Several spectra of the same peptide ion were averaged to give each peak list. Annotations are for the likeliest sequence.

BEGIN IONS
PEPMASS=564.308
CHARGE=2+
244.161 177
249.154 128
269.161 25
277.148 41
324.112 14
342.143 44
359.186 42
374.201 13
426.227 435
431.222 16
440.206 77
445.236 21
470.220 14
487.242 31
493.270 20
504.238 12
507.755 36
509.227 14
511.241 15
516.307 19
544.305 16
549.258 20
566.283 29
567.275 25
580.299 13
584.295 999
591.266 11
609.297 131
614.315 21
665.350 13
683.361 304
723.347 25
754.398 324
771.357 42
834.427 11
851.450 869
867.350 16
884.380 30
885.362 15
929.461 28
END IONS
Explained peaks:
mz,ion
244.161,y2 +PK
359.186,y3 +D
487.242,y4 +Q
584.295,y5 +P
683.361,y6 +V
754.398,y7 +A
851.450,y8 +P
426.227,y8++
507.755,y9++ +Y
277.148,b2 +LY
374.201,b3 +P
445.236,b4 +A
544.305,b5 +V
470.220,y4-NH3
566.283,y5-H2O
567.275,y5-NH3
665.350,y6-H2O
834.427,y8-NH3
249.154,a2
516.307,a5
431.222,YPAV internal
440.206,VPQD internal
493.270,PAVPQ internal
Candidates:
1. LYPAVPQDPK: 99%
Mods: none; Formula: C53H82N12O15; Explained intensity: 89%; Backbone bonds with an ion: 8 of 9; Residues whose order the peaks leave open: P9-K10

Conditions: The sample comes from Zea mays. The data were collected using CID fragmentation.